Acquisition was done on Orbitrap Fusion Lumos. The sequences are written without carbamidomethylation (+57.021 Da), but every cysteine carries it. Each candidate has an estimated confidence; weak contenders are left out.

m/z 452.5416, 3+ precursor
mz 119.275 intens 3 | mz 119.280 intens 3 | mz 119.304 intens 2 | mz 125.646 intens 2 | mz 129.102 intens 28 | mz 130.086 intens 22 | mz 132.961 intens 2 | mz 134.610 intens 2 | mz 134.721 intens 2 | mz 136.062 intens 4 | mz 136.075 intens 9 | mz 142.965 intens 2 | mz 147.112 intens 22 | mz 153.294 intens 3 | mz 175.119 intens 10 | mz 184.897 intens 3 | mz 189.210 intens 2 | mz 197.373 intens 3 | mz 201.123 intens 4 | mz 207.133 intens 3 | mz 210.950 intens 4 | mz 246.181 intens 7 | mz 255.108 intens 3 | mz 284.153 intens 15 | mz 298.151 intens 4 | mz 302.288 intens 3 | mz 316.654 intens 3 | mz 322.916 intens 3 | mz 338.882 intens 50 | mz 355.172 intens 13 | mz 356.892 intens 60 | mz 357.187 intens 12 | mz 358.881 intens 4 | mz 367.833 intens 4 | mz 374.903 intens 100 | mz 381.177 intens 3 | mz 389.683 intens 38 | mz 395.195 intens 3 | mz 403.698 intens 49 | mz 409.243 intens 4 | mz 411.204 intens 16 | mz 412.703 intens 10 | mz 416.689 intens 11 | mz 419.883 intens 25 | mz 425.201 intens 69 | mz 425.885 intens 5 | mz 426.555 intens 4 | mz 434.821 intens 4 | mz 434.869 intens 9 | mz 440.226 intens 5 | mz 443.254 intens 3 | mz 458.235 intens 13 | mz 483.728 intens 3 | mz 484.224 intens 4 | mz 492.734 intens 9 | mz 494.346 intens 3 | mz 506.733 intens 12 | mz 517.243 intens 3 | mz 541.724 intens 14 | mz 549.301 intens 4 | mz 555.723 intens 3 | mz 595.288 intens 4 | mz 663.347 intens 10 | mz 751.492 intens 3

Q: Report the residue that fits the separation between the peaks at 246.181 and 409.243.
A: Taking the difference yields 163.062, in agreement with tyrosine (Y), residue mass 163.063.

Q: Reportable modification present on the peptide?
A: Yes. Modification entry: phosphorylation on S7.

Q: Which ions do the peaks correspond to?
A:
| m/z | ion |
|---|---|
| 147.112 | y1 +K |
| 246.181 | y2 +V |
| 409.243 | y3 +Y |
| 357.187 | b3 +RAE |
| 458.235 | b4 +T |
| 595.288 | b5 +H |
| 298.151 | b5(2+) |
| 355.172 | b6(2+) +N |
| 555.723 | b9(2+) +S(ph)AY |
| 129.102 | y1-H2O |
| 130.086 | y1-NH3 |
| 549.301 | y5-H3PO4 |
| 663.347 | y6-H3PO4 |
| 440.226 | b4-H2O |
| 389.683 | b7-H3PO4(2+) |
| 425.201 | b8-H3PO4(2+) |
| 506.733 | b9-H3PO4(2+) |
| 419.883 | precursor-H3PO4(3+) |
| 136.075 | Imm-Y |

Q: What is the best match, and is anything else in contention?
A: RAETHNS(ph)AYVK
Confidence: almost certain
Close rivals: -

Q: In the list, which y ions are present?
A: y1, y2 and y3.